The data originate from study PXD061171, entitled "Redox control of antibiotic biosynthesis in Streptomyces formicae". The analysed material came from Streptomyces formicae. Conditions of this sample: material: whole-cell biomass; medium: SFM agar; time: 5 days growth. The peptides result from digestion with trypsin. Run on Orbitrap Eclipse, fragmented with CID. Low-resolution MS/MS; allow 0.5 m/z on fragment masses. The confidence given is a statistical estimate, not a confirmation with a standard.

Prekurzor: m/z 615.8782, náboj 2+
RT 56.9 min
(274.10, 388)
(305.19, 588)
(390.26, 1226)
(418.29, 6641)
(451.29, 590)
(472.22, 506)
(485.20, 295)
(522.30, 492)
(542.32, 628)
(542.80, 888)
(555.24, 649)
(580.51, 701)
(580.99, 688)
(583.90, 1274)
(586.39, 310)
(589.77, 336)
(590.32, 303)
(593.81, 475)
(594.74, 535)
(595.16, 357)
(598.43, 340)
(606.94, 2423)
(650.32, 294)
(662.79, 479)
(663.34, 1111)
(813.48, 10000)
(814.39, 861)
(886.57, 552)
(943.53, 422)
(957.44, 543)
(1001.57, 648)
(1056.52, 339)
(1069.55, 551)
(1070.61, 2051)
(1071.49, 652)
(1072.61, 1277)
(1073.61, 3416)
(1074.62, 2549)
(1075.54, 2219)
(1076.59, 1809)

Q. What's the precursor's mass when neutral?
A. 1229.742 Da, the result of (m/z minus 1.00728) times 2.

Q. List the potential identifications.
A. [TMTpro]-LPATAQGIR (0.99)

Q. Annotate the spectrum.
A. 813.48: y8, 418.29: b1, 586.39: b3, 886.57: b6, 943.53: b7, 1056.52: b8, 390.26: a1, 606.94: parent-H2O^2, 814.39: y8+i

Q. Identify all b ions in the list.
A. b1, b3, b6, b7 and b8.

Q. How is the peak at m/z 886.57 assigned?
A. mz=886.57; ion=b6; description=the first 6 residues (LPATAQ), charge 1+